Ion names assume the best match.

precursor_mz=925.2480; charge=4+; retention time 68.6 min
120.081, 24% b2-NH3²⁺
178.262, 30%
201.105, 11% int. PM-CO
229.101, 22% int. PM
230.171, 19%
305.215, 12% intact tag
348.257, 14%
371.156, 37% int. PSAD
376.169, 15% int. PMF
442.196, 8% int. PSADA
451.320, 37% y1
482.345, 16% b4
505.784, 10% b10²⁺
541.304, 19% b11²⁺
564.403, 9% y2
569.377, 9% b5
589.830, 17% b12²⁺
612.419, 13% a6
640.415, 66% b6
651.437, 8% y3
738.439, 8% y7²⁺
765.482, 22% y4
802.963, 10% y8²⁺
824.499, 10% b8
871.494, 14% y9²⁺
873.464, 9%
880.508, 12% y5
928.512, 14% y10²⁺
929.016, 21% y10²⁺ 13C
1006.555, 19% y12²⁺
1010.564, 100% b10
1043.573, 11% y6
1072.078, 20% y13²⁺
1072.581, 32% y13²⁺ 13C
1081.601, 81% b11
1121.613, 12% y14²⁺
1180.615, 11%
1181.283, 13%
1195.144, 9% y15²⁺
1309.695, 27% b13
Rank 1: RVIISAPSADAPMFVMGVNHEK[TMTpro]YDNSLK[TMTpro] 99%
Mods: a TMTpro tag on K22 and a TMTpro tag on K28
Molecular formula: C152[13C]14H267N39[15N]4O47S2
Monoisotopic mass: 3696.9617 Da
Share of listed intensity explained: 89%
Bond coverage: 21 of 27

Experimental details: The sample was obtained from Mus musculus. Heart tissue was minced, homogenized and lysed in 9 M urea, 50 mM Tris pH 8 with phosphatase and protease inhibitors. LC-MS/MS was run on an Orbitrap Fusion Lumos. Experimental condition: material: heart. The protease here was trypsin. Acquired on Orbitrap Fusion Lumos with HCD.